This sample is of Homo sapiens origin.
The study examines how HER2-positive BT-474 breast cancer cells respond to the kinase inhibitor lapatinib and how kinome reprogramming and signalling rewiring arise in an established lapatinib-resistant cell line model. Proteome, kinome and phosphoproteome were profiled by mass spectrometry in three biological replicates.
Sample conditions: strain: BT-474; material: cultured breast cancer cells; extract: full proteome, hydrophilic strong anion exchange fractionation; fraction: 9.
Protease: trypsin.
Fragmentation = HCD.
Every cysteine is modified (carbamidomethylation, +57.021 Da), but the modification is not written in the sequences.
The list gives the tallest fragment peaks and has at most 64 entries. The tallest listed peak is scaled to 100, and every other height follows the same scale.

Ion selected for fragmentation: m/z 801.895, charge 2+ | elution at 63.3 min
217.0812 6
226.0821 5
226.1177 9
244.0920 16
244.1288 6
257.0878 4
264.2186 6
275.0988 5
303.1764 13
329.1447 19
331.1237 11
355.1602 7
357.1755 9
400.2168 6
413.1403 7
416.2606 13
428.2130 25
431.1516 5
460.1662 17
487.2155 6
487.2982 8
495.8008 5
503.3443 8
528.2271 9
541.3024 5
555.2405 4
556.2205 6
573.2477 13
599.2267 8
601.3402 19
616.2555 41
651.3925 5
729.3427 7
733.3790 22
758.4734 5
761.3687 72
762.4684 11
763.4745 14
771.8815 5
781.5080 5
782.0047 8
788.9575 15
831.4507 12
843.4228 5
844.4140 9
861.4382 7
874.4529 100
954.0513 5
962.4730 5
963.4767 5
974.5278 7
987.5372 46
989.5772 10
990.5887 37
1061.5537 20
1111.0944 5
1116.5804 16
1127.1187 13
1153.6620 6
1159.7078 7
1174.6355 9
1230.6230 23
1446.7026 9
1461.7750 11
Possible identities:
  (+43.01)-LSENEIICNALQR [high]
Modified residues: carbamylation on the N-terminus
Calculated mass: 1601.7832 Da
Cleavages seen: 11 of 12
Organism: Homo sapiens
Order taken from the database: Q12-R13
Annotated peaks:
internal SE	217.0812
internal EN-H2O	226.0821
b2-H2O	226.1177
internal EN	244.0920
b2	244.1288
y2	303.1764
internal SEN	331.1237
b3-H2O	355.1602
internal NEI	357.1755
y3	416.2606
internal SENE	460.1662
b4	487.2155
y4	487.2982
b5-NH3	599.2267
y5	601.3402
b5	616.2555
b6	729.3427
y6	761.3687
y7	874.4529
y8	987.5372
y9	1116.5804
y10	1230.6230
y12	1446.7026